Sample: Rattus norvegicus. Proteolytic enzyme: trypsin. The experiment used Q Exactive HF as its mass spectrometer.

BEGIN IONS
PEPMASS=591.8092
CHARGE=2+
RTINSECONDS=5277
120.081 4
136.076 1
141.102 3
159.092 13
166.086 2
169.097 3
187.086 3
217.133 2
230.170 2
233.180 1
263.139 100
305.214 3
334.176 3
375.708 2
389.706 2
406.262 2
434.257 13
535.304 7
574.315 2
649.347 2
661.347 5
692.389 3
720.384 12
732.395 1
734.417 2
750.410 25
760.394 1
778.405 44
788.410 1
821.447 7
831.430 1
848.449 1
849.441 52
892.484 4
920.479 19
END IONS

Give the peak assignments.
m/z 120.081: imm. F
m/z 141.102: internal AP-CO
m/z 159.092: imm. W
m/z 166.086: y1+
m/z 169.097: internal AP
m/z 263.139: y2+
m/z 305.214: tag ion
m/z 334.176: y3+
m/z 406.262: a1+
m/z 434.257: b1+
m/z 535.304: b2+
m/z 574.315: b3-H2O+
m/z 750.410: a4+
m/z 760.394: b4-H2O+
m/z 778.405: b4+
m/z 821.447: a5+
m/z 831.430: b5-H2O+
m/z 849.441: b5+
m/z 892.484: a6+
m/z 920.479: b6+

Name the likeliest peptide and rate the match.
{"(tmtpro)-ETGWAAPF": "almost certain, 99%"}

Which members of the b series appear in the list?
b1, b2, b4, b5 and b6.

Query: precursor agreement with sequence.
Expected m/z 591.8094; deviation -0.3 ppm.